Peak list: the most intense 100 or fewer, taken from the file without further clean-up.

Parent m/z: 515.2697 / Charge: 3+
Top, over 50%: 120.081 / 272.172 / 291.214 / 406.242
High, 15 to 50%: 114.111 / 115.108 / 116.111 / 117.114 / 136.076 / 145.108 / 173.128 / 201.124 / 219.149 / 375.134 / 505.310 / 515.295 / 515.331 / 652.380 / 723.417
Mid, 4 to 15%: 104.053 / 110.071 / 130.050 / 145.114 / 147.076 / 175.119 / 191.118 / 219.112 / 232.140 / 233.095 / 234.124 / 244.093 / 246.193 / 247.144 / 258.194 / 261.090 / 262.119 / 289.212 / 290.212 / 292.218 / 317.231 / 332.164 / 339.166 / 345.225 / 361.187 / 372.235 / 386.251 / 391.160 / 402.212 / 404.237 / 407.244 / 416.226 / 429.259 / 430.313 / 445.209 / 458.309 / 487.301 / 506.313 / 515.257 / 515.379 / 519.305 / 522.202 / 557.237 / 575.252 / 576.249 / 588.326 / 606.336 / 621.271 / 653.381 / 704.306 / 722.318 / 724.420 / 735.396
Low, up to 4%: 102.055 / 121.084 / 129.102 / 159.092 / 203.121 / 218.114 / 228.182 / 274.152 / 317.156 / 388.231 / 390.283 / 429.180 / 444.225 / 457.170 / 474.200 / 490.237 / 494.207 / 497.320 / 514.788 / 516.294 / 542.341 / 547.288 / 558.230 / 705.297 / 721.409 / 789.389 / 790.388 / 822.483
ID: TVMENFVAFVDK[iTRAQ4plex]
Assignment confidence: confident
Runners-up: nothing close
Modifications: an iTRAQ 4-plex tag on K12
Formula: C68[13C]3H110N15[15N]O20S
Precursor error: -0.1 ppm
Cleavages seen: 9 of 11
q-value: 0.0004
Source protein: Albumin (ALB, P02769)
Taxon: Bos taurus
Identified fragments:
m/z 102.06: immonium E
m/z 104.05: immonium M
m/z 114.11: reporter ion
m/z 115.11: reporter ion
m/z 116.11: reporter ion
m/z 117.11: reporter ion
m/z 120.08: immonium F
m/z 121.08: immonium F isotope
m/z 145.11: tag ion
m/z 173.13: a2
m/z 191.12: internal AF-CO
m/z 201.12: b2
m/z 219.11: internal AF
m/z 219.15: internal FV-CO
m/z 233.10: internal ME-CO
m/z 234.12: internal NF-CO
m/z 244.09: internal EN
m/z 247.14: internal FV
m/z 261.09: internal ME
m/z 262.12: internal NF
m/z 291.21: y1
m/z 292.22: y1 isotope
m/z 332.16: b3
m/z 361.19: internal NFV
m/z 375.13: internal MEN
m/z 388.23: y2-H2O
m/z 391.16: internal ENF
m/z 406.24: y2
m/z 407.24: y2 isotope
m/z 474.20: internal VMEN
m/z 487.30: y3-H2O
m/z 505.31: y3
m/z 506.31: y3 isotope
m/z 522.20: internal MENF
m/z 557.24: b5-H2O
m/z 558.23: b5-NH3
m/z 575.25: b5
m/z 652.38: y4
m/z 653.38: y4 isotope
m/z 704.31: b6-H2O
m/z 705.30: b6-NH3
m/z 722.32: b6
m/z 723.42: y5
m/z 724.42: y5 isotope
m/z 822.48: y6

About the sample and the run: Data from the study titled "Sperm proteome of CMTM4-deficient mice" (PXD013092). Biological source: Mus musculus. Sample details: material: sperm; itraq mix: Cmtm4 knockout and wild type. Enzyme: trypsin. Recorded on Q Exactive.